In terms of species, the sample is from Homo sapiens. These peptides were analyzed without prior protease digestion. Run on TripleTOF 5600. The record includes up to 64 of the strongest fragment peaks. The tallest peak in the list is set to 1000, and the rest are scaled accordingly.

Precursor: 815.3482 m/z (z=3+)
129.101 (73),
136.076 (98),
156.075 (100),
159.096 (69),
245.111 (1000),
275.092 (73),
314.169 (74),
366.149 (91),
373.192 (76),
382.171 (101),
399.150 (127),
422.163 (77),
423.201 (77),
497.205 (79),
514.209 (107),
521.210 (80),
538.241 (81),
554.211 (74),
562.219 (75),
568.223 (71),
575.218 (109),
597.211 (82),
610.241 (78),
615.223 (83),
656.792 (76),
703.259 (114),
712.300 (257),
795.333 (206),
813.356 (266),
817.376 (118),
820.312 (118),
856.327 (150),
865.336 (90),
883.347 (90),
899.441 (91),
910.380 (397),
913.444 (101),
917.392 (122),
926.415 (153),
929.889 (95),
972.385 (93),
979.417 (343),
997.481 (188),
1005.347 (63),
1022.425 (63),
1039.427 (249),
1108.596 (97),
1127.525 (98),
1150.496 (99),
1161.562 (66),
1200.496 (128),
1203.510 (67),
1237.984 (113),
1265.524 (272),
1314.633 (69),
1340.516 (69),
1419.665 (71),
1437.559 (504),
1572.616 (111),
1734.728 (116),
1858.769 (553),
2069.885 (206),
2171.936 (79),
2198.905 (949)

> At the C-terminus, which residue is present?
E, glutamate.

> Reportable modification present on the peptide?
No, there is none to report.

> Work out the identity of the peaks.
136.076 Imm-Y | 245.111 y2 | 422.163 int YEE | 521.210 b4-17 | 538.241 b4 | 562.219 int PEGDY | 795.333 b6 | 856.327 b14-18^2+ | 865.336 b14^2+ | 910.380 b7 | 929.889 b15^2+ | 979.417 b16^2+ | 1022.425 b8-17 | 1039.427 b8 | 1265.524 b10 | 1437.559 b12 | 1858.769 b15

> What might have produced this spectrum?
1. DRHEQEDEPEGDYEEVLEPE - 0.99

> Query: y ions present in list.
y2.

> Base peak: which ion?
At m/z 245.111: y2, corresponding to the last 2 residues (PE), charge 1+.

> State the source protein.
Hematopoietic lineage cell-specific protein (HCLS1, P14317), residues 385 to 404.

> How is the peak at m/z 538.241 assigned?
At m/z 538.241 the ion is b4, which denotes the first 4 residues (DRHE), charge 1+.